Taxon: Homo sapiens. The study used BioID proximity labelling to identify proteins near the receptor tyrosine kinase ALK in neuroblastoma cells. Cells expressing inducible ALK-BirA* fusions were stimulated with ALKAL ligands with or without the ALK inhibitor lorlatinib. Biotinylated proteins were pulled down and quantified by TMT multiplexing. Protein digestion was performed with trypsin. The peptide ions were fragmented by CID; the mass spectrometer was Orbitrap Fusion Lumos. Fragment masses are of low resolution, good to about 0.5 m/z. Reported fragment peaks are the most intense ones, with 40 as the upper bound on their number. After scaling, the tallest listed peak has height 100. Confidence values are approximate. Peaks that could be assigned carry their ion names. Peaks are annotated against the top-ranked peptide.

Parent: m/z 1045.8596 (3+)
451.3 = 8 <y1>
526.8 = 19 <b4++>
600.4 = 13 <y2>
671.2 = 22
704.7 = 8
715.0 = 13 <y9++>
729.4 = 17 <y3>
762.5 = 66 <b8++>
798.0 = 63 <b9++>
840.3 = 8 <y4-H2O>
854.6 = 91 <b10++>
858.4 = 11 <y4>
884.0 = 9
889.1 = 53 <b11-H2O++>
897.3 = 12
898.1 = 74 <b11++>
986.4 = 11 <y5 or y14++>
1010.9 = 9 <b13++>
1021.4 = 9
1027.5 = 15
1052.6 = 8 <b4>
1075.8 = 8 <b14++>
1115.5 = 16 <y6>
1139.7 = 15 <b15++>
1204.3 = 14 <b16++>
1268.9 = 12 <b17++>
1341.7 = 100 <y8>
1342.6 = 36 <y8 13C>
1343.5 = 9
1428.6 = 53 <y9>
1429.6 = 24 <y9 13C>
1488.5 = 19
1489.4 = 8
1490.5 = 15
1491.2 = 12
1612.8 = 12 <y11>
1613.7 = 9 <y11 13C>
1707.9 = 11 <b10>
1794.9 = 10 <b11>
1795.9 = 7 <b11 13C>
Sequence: (+304.21)-K(+304.21)AEDIENDALSPEEQEEC(+45.99)K(+304.21)
Confidence: 99%
Mods: a TMTpro tag on the N-terminus, a TMTpro tag on K1, methylthio (MMTS) blocking on C18 and a TMTpro tag on K19
Molecular formula: C113[13C]21H218N26[15N]6O48S2
Monoisotopic mass: 3134.5569 Da
Error: +0.0 ppm
Explained intensity: 85%
Bond coverage: 11 of 18
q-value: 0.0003
Organism: Homo sapiens
Order not fixed by the main ion series: K1-D4, I5-D8, P12-E13